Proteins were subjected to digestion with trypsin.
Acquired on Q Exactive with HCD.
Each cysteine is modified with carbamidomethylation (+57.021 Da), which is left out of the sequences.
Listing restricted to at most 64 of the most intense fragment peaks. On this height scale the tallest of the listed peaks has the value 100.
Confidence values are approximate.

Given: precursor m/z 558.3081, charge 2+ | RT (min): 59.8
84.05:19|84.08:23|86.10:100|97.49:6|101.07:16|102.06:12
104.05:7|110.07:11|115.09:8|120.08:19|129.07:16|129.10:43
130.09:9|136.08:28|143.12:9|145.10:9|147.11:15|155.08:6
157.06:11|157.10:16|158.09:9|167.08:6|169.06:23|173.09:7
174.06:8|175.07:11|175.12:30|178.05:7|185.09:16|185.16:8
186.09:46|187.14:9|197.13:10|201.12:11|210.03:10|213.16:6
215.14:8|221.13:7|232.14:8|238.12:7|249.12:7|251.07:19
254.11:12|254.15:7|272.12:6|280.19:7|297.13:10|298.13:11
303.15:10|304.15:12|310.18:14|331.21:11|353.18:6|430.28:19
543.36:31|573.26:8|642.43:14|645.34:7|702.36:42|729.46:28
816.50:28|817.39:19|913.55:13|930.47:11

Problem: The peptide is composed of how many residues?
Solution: Length: 11 residues.

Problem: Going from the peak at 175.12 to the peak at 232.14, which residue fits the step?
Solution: The observed gap, 57.02, agrees with the residue mass of glycine (G), 57.02.

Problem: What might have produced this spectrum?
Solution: SDPSSVLVVGR [0.99]

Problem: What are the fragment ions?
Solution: 86.10: imm L/I; 543.36: y5; 175.12: y1; 816.50: y8; 729.46: y7; 430.28: y4; 642.43: y6; 913.55: y9; 331.21: y3; 175.07: a2; 158.09: y1-NH3; 232.14: y2; 272.12: a3